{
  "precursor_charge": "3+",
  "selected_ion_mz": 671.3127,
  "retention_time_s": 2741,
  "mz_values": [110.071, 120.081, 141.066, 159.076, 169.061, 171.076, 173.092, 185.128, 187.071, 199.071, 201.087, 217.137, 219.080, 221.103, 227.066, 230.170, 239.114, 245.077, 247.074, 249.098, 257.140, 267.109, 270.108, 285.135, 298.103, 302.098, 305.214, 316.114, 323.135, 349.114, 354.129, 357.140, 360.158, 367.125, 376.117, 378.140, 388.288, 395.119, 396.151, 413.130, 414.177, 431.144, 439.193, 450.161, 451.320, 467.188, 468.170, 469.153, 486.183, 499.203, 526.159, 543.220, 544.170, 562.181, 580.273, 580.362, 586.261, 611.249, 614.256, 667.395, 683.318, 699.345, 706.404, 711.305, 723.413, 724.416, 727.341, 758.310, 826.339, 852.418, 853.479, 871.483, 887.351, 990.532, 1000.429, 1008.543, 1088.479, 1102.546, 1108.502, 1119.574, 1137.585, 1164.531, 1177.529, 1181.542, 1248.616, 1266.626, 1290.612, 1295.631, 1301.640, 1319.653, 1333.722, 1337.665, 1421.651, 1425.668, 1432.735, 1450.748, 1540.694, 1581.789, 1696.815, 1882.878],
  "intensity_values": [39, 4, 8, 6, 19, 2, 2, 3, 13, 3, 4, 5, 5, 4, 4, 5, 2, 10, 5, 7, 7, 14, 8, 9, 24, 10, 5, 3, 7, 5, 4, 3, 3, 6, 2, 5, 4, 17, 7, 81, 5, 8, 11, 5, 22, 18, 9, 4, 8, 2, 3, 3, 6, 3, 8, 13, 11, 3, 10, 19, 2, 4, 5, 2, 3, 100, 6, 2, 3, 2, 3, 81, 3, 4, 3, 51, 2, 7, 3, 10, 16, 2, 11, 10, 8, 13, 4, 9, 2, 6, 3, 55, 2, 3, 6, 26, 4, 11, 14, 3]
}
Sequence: EGEDMIAEEHFGSEK[+304.2071] (confident)
Elemental formula: C79[13C]7H131N19[15N]2O32S
Precursor error: -0.1 ppm
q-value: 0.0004
Protein: Spectrin beta chain (Sptbn1, A6JQC5)
Residues: 700-714
Organism: Rattus norvegicus
Neutral mass: 2010.916 Da
Order not fixed by the main ion series: none
Assigned peaks: imm. H = 110.071, imm. F = 120.081, a2 = 159.076, b2-H2O = 169.061, AE-CO internal = 173.092, IA internal = 185.128, b2 = 187.071, AE internal = 201.087, DM-CO internal = 219.080, ED-H2O internal = 227.066, EH-CO internal = 239.114, ED internal = 245.077, DM internal = 247.074, EH-H2O internal = 249.098, HF-CO internal = 257.140, EH internal = 267.109, HF internal = 285.135, b3-H2O = 298.103, GED internal = 302.098, tag ion = 305.214, b3 = 316.114, DMI internal = 360.158, EDM internal = 376.117, EEH-H2O internal = 378.140, EEH internal = 396.151, b4-H2O = 413.130, EHF internal = 414.177, b4 = 431.144, y1 = 451.320, AEEH internal = 467.188, EEHF internal = 543.220, b5-H2O = 544.170, b5 = 562.181, y2 = 580.362, y3 = 667.395, y4-H2O = 706.404, y4 = 724.416, y5-H2O = 853.479, y5 = 871.483, y6-H2O = 990.532, y6 = 1008.543, y7-H2O = 1119.574, y7 = 1137.585, y8-H2O = 1248.616, y8 = 1266.626, y9-H2O = 1319.653, y9 = 1337.665, y10-H2O = 1432.735, y10 = 1450.748, y11 = 1581.789, y12 = 1696.815, y14 = 1882.878

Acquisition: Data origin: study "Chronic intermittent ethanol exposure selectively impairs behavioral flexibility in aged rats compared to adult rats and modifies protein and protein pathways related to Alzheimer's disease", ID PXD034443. The sample is from Rattus norvegicus. The sample: material: hippocampus; time: young adult (8 weeks old at start); tmt mix: ethanol gavage and water gavage rats; fraction: 23. Protein digestion was performed with trypsin. The instrument in this experiment was Q Exactive HF.